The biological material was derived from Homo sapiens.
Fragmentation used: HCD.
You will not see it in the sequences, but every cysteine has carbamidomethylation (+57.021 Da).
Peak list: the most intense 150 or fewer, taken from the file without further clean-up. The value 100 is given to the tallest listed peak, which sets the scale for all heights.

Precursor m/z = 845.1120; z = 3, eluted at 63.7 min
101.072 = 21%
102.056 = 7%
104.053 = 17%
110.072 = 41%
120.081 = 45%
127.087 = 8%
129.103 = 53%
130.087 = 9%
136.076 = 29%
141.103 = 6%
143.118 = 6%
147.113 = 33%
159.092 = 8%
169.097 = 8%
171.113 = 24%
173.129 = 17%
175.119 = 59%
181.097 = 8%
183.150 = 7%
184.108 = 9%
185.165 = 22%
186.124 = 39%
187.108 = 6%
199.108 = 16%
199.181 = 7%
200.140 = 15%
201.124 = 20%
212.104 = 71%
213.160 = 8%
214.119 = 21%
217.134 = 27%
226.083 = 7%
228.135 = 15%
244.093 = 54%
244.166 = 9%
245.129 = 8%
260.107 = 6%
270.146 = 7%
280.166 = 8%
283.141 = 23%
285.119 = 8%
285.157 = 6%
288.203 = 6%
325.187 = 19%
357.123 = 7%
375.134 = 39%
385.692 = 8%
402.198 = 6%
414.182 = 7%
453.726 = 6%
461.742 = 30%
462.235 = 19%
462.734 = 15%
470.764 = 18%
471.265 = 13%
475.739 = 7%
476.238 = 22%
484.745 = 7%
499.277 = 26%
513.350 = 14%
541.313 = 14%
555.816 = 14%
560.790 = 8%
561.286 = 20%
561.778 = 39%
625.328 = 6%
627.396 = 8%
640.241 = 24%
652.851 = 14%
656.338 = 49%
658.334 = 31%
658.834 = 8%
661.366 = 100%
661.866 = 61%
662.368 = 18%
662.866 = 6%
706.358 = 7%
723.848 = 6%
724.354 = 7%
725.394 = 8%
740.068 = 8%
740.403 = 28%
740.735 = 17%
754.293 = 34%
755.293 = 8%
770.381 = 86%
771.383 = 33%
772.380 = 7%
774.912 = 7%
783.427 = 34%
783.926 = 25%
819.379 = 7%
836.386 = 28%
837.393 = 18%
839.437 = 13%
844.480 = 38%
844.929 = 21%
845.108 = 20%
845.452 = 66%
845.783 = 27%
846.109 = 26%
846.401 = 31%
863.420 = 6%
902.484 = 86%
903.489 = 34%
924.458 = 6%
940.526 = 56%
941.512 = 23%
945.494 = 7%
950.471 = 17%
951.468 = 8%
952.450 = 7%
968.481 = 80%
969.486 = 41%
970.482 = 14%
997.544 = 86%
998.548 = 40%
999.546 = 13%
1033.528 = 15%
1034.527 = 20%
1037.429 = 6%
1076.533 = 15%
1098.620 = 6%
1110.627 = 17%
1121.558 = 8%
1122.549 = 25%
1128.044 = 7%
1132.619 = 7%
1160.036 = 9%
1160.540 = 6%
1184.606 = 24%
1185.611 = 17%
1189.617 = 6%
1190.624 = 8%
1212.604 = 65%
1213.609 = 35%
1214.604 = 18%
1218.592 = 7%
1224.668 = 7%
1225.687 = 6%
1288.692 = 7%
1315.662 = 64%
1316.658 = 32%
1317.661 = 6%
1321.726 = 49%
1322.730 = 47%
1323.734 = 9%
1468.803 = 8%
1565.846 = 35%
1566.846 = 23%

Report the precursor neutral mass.
2532.314 Da, found by subtracting 1.00728 from the m/z and multiplying the difference by 3.

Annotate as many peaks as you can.
175.12 [y1 +R] | 513.35 [y4 +PLK] | 627.40 [y5 +N] | 940.53 [y8 +PSE] | 470.76 [y8^2+] | 997.54 [y9 +G] | 499.28 [y9^2+] | 1110.63 [y10 +L] | 555.82 [y10^2+] | 1224.67 [y11 +N] | 1321.73 [y12 +P] | 661.37 [y12^2+] | 1468.80 [y13 +F] | 1565.85 [y14 +P] | 783.43 [y14^2+] | 541.31 [b5] | 656.34 [b6 +D] | 770.38 [b7 +N] | 385.69 [b7^2+] | 968.48 [b9 +PT] | 484.75 [b9^2+] | 1212.60 [b11 +PF] | 200.14 [y3-17^2+] | 652.85 [y12-17^2+] | 774.91 [y14-17^2+] | 950.47 [b9-18] | 475.74 [b9-18^2+] | 1184.61 [a11] | 839.44 [parent-17^3+] | 845.11 [parent^3+] | 143.12 [internal LG-28] | 171.11 [internal LG] | 173.13 [internal SL-28] | 181.10 [internal PT-18] | 184.11 [internal NP-28] | 199.11 [internal PT] | 201.12 [internal SL] | 212.10 [internal NP] | 217.13 [internal PF-28] | 226.08 [internal EN-18] | 228.14 [internal NL] | 244.09 [internal EN] | 245.13 [internal PF] | 285.16 [internal NLG] | 325.19 [internal PNL] | 102.06 [Imm-E] | 120.08 [Imm-F] | 471.27 [y8^2+ isotope] | 661.87 [y12^2+ isotope] | 662.37 [y12^2+ 2nd isotope] | 662.87 [y12^2+ 3rd isotope] | 771.38 [b7 isotope] | 772.38 [b7 2nd isotope] | 783.93 [y14^2+ isotope] | 951.47 [b9-18 isotope] | 969.49 [b9 isotope] | 970.48 [b9 2nd isotope] | 998.55 [y9 isotope] | 999.55 [y9 2nd isotope] | 1185.61 [a11 isotope] | 1213.61 [b11 isotope] | 1214.60 [b11 2nd isotope] | 1322.73 [y12 isotope] | 1323.73 [y12 2nd isotope] | 1566.85 [y14 isotope]

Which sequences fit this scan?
{"RSPSLDNPTPFPNLGPSENPLKR": "near certain, 99%"}

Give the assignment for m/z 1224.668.
m/z 1224.668 is labelled y11, which refers to the last 11 residues (NLGPSENPLKR), charge 1+.